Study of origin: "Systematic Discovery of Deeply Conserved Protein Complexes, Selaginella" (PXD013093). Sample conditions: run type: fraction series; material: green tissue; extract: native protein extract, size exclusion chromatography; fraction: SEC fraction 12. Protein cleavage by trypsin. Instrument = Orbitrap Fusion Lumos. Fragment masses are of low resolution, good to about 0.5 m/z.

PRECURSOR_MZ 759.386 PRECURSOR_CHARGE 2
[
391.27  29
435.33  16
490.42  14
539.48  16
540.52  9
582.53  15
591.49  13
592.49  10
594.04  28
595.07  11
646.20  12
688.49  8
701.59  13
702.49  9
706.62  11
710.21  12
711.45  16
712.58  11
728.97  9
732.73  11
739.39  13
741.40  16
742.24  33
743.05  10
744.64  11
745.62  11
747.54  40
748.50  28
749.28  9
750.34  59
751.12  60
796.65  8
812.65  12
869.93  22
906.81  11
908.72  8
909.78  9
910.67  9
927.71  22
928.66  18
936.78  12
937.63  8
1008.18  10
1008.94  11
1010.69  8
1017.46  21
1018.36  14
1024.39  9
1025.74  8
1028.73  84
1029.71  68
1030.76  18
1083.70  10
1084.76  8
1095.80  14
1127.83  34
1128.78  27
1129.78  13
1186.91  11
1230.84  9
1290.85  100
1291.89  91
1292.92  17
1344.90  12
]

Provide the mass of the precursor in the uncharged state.
1516.757 Da; that is (m/z − 1.00728) times 2.

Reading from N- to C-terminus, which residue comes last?
Residue: arginine (R).

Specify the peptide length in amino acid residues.
Residues: 12.

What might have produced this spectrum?
VQYVTDTEFFIR
Confidence in the match: secure, 99%

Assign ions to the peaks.
b3 391.27; y3 435.33; b4 490.42; y4 582.53; b5 591.49; y10++ 646.20; b6-H2O 688.49; b6 706.62; y11++ 710.21; y5 711.45; precursor-H2O++ 750.34; y6 812.65; y7 927.71; b8 936.78; b8 iso1 937.63; y8-H2O 1010.69; y8 1028.73; y8 iso1 1029.71; b9 1083.70; b9 iso1 1084.76; y9 1127.83; y9 iso1 1128.78; b10 1230.84; y10 1290.85; y10 iso1 1291.89

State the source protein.
Cupin type-2 domain-containing protein (SELMODRAFT_73417, D8QP04), residues 269 to 280 (shared; other genes: 1).

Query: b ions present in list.
b3, b4, b5, b6, b8, b9 and b10.